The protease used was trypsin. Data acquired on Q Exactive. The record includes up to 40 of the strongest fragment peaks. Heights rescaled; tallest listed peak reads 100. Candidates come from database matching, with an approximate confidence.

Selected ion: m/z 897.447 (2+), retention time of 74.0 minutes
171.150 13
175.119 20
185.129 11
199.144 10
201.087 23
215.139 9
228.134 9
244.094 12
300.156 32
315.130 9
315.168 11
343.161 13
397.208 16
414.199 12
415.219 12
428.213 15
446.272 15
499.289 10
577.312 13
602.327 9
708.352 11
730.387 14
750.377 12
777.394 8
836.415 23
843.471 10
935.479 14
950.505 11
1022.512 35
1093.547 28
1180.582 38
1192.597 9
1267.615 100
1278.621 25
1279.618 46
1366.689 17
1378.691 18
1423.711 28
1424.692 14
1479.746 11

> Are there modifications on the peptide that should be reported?
No, none to report.

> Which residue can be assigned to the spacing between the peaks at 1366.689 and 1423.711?
The gap comes to 57.022. The residue that fits is glycine (G), residue mass 57.021.

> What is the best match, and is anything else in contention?
- LADAGVSSASVQMMGLTR (confidence 99%)

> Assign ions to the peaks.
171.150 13 ?
175.119 20 y1
185.129 11 b2
199.144 10 ?
201.087 23 ?
215.139 9 LT internal
228.134 9 VQ internal
244.094 12 DAG internal
300.156 32 b3
315.130 9 ADAG internal
315.168 11 SVQ internal
343.161 13 DAGV internal
397.208 16 ?
414.199 12 ?
415.219 12 ?
428.213 15 b5
446.272 15 y4
499.289 10 ?
577.312 13 y5
602.327 9 ?
708.352 11 y6
730.387 14 ?
750.377 12 ?
777.394 8 ?
836.415 23 y7
843.471 10 ?
935.479 14 y8
950.505 11 ?
1022.512 35 y9
1093.547 28 y10
1180.582 38 y11
1192.597 9 ?
1267.615 100 y12
1278.621 25 ?
1279.618 46 ?
1366.689 17 y13
1378.691 18 ?
1423.711 28 y14
1424.692 14 ?
1479.746 11 ?